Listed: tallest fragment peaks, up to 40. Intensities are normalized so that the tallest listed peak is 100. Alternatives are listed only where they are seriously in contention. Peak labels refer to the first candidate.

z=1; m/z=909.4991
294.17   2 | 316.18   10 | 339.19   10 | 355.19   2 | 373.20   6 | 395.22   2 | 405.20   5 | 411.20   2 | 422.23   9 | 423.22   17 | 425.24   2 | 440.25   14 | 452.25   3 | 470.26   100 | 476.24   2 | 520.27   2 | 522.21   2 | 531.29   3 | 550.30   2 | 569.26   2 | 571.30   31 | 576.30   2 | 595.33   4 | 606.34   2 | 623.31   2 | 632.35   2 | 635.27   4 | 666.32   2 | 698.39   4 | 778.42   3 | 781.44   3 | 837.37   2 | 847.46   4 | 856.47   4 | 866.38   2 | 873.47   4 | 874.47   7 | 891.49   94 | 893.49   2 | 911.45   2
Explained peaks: 355.19 = y4-H2O, 373.20 = y4, 423.22 = b4-NH3, 440.25 = b4, 452.25 = y5-H2O, 470.26 = y5, 571.30 = y6, 781.44 = y8, 891.49 = precursor-H2O
Peptide: QPITPGPSI
Assignment confidence: 0.99
Mass error: -5.4 ppm
Matched intensity: 71%
From protein: Lysine-specific histone demethylase 1A (KDM1A, O60341)
Protein positions: 778-786
Species: Homo sapiens
Stretches of unproven order: P2-I3, G6-I9

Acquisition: The sample comes from Homo sapiens. Conditions of this sample: material: pleural effusion cells; clinical group: epithelioid malignant pleural mesothelioma; extract: HLA class I peptides (W6/32 immunoprecipitation). The analysis was done without digesting the sample with a protease. The mass spectrometer used for acquisition was Bruker Daltonics timsTOF series.